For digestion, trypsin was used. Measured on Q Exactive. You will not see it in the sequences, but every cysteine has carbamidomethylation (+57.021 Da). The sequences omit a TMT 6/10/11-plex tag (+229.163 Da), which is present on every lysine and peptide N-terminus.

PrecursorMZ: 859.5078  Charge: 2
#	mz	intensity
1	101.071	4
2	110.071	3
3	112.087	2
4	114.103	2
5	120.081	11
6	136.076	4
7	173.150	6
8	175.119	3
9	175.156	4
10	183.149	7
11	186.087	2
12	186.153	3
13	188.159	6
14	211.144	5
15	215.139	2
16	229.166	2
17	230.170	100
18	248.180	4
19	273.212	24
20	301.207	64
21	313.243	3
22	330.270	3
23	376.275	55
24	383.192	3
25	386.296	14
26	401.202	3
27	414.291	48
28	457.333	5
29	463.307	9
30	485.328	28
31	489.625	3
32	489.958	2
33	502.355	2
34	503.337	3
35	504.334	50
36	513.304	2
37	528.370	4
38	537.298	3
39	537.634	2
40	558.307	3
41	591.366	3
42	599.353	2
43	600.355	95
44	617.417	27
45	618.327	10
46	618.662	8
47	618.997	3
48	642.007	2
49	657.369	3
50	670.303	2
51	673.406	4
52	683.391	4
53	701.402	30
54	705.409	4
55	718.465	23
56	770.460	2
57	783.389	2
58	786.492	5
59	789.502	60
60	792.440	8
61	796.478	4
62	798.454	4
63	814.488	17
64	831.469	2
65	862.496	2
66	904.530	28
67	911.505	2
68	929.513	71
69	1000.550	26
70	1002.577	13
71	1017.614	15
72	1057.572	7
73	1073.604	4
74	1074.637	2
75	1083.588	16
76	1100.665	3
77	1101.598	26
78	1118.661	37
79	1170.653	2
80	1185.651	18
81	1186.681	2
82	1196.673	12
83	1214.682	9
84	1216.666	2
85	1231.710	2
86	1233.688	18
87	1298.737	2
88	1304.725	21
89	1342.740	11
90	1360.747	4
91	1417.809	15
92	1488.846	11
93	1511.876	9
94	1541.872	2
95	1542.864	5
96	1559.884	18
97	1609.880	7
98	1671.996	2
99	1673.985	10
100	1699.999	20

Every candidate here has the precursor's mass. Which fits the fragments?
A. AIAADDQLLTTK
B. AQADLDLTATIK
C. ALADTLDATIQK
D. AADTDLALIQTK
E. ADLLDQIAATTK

C, that is, ALADTLDATIQK. A count of matched b and y ions gives 8 for A, 5 for B, 22 for C, 6 for D and 4 for E.

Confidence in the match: 99%
Assignments: 230.170 [tag ion] | 600.355 [b4] | 929.513 [b7] | 301.207 [b1] | 789.502 [y5] | 376.275 [y1] | 504.334 [y2] | 414.291 [b2] | 1118.661 [y8] | 701.402 [b5] | 485.328 [b3] | 904.530 [y6] | 617.417 [y3] | 1101.598 [b9] | 1000.550 [b8] | 273.212 [a1] | 718.465 [y4] | 1304.725 [y10] | 1233.688 [y9] | 814.488 [b6] | 1083.588 [b9-H2O] | 1017.614 [y7] | 1417.809 [y11] | 386.296 [a2] | 1196.673 [b10-H2O] | 1342.740 [b11] | 1214.682 [b10] | 457.333 [a3] | 786.492 [a6] | 683.391 [b5-H2O] | 673.406 [a5] | 101.071 [Q immonium] | 1073.604 [a9] | 796.478 [b6-H2O] | 401.202 [LADT internal] | 1186.681 [a10] | 911.505 [b7-H2O] | 215.139 [TL internal] | 1216.666 [y9-NH3]